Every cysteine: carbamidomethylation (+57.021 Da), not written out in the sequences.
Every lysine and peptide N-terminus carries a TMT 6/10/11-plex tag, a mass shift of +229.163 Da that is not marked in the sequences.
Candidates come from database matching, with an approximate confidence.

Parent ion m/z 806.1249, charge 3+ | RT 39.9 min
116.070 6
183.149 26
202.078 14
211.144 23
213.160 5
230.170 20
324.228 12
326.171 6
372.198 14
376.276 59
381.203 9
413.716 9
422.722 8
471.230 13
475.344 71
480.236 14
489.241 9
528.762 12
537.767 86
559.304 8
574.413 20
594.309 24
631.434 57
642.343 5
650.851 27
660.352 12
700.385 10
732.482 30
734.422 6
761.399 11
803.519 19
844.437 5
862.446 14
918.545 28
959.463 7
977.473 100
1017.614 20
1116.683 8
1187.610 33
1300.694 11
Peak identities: {"230.170": "intact tag", "326.171": "int DPL", "376.276": "y1+", "559.304": "b4+", "642.343": "b5-H2O+", "660.352": "b5+", "761.399": "b6+", "803.519": "y6+", "844.437": "b7-H2O+", "862.446": "b7+", "918.545": "y7+", "959.463": "b8-H2O+", "977.473": "b8+", "1187.610": "b10+"}
Matches:
- GTGNTTTDPLVVIDGTGVIK: 80%
Precursor neutral mass: 2415.353 Da

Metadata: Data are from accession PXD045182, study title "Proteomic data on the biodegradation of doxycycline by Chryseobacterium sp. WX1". Sample organism: Chryseobacterium sp. P567. Sample conditions: strain: WX1; material: cells; time: 24 h; medium: doxycycline degradation medium. Protein digestion was performed with trypsin. Instrument and fragmentation method: Orbitrap Exploris 480, HCD.